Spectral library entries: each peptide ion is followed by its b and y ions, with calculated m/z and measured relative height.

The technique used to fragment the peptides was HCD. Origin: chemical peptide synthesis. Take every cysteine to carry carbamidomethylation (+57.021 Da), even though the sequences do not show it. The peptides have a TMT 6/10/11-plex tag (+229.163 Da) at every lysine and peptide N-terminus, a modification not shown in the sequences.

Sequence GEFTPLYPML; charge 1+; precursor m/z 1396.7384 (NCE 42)
263.142/6.00 y2
287.192/21.00 b1
360.195/6.00 y3
416.234/100.00 b2
563.303/54.00 b3
636.343/35.01 y5
664.350/46.00 b4
761.403/5.00 b5
874.487/4.00 b6

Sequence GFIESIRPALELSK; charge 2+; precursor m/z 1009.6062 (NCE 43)
287.192/50.98 b1
376.276/71.00 y1
434.260/100.00 b2
463.308/39.99 y2
547.344/46.00 b3
576.392/21.00 y3
671.916/16.00 y10(2+)
676.387/79.98 b4
705.434/15.00 y4
763.419/93.02 b5
876.503/33.01 b6
986.608/47.00 y7
1032.604/11.00 b7
1442.820/11.00 b11

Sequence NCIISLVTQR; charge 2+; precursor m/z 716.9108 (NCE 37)
175.119/100.00 y1
303.178/12.00 y2
344.213/40.99 b1
404.225/17.00 y3
503.294/9.00 y4
504.244/79.98 b2
616.378/11.00 y5
617.328/73.00 b3
703.410/42.99 y6
730.412/58.98 b4
816.494/49.00 y7
817.444/91.99 b5
929.578/27.00 y8
930.528/56.01 b6
1029.596/29.00 b7
1089.609/36.01 y9
1130.644/9.00 b8

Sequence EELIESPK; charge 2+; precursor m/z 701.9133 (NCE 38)
359.213/72.02 b1
376.276/2.00 y1
473.328/8.00 y2
488.255/100.00 b2
560.361/6.00 y3
601.339/54.98 b3
689.403/4.00 y4
802.487/36.01 y5
915.571/30.00 y6
1044.614/25.00 y7